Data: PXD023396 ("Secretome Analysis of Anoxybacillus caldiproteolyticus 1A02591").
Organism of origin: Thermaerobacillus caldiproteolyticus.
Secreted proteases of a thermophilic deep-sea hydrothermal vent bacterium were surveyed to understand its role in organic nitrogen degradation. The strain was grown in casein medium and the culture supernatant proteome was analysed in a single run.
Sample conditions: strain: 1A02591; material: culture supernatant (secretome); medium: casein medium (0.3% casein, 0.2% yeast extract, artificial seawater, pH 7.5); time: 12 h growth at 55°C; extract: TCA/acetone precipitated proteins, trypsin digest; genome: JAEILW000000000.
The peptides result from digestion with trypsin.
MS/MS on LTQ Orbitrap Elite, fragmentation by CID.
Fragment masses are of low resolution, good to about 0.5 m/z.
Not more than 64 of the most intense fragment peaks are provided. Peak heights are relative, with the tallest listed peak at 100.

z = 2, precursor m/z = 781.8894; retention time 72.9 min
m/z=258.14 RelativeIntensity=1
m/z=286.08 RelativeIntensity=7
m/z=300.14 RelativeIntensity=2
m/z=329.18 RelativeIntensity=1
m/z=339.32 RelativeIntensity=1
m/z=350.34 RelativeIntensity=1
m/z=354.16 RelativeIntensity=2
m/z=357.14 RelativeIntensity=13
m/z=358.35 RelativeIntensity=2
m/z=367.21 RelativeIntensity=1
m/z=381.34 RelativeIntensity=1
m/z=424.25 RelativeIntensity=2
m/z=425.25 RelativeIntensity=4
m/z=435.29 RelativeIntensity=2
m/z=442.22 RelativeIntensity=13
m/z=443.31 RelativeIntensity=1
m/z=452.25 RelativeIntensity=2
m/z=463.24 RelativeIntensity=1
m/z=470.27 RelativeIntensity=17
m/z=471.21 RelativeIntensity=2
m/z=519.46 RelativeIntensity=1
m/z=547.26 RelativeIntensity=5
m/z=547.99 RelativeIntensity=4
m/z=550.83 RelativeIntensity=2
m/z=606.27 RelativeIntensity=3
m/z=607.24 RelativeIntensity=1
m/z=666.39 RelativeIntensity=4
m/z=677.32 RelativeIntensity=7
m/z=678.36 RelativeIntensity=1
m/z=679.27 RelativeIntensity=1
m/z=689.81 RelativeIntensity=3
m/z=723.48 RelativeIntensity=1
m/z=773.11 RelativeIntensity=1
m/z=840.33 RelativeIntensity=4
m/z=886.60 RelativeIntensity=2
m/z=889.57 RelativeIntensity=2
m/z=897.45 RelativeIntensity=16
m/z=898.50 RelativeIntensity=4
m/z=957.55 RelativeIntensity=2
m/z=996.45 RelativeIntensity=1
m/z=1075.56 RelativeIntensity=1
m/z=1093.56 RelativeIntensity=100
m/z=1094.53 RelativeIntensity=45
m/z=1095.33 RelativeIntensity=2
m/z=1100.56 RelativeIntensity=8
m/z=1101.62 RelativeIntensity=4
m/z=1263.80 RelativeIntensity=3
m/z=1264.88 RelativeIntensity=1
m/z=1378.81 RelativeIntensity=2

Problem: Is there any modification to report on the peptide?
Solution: None.

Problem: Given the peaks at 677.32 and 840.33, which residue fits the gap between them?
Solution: Delta = 163.01; match: tyrosine (Y) (residue mass 163.06).

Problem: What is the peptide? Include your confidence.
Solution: AIDGLPVGYASGEDAK
Conf.: very strong, 99%

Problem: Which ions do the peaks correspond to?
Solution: 606.27 -> y6; 677.32 -> y7; 840.33 -> y8; 897.45 -> y9; 1093.56 -> y11; 547.26 -> y11 2+; 1263.80 -> y13; 1378.81 -> y14; 689.81 -> y14 2+; 300.14 -> b3; 357.14 -> b4; 470.27 -> b5; 666.39 -> b7; 723.48 -> b8; 886.60 -> b9; 957.55 -> b10; 1101.62 -> b12; 1075.56 -> y11-H2O; 452.25 -> b5-H2O; 442.22 -> a5; 471.21 -> b5 isotope; 607.24 -> y6 isotope; 678.36 -> y7 isotope; 898.50 -> y9 isotope; 1094.53 -> y11 isotope; 1264.88 -> y13 isotope